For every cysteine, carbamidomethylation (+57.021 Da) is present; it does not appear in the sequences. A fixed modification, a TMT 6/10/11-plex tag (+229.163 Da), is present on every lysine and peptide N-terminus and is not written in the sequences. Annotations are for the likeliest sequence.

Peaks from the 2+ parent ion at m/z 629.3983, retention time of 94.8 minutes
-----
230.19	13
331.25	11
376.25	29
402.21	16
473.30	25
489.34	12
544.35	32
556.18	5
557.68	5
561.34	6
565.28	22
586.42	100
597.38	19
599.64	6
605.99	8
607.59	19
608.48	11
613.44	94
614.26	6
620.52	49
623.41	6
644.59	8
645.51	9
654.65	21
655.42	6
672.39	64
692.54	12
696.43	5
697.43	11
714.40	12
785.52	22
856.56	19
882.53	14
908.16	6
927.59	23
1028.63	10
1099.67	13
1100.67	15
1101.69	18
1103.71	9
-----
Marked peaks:
m/z 376.25: y_1
m/z 489.34: y_2
m/z 586.42: y_3
m/z 714.40: y_4
m/z 785.52: y_5
m/z 856.56: y_6
m/z 927.59: y_7
m/z 331.25: b_1
m/z 402.21: b_2
m/z 473.30: b_3
m/z 544.35: b_4
m/z 672.39: b_5
m/z 882.53: b_7
m/z 696.43: y_4-H2O
m/z 697.43: y_4-NH3
m/z 620.52: precursor-H2O++
Candidate: TAAAQPLK, 99%
Mods: only the fixed ones; Calculated monoisotopic mass: 1256.7858 Da; Explained intensity: 56%; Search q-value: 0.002; Source protein: Triokinase/FMN cyclase (Tkfc, Q4KLZ6); Organism: Rattus norvegicus; Order not shown by the fragments: none

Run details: The sample under study is from Rattus norvegicus. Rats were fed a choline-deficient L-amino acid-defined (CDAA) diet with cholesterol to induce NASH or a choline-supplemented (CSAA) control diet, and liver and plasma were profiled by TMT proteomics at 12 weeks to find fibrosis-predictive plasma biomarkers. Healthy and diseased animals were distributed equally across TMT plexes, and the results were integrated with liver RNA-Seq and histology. Protease: trypsin. Mass spectrometer: Orbitrap Fusion Lumos. Fragmentation method: CID. Fragment tolerance: 0.5 m/z.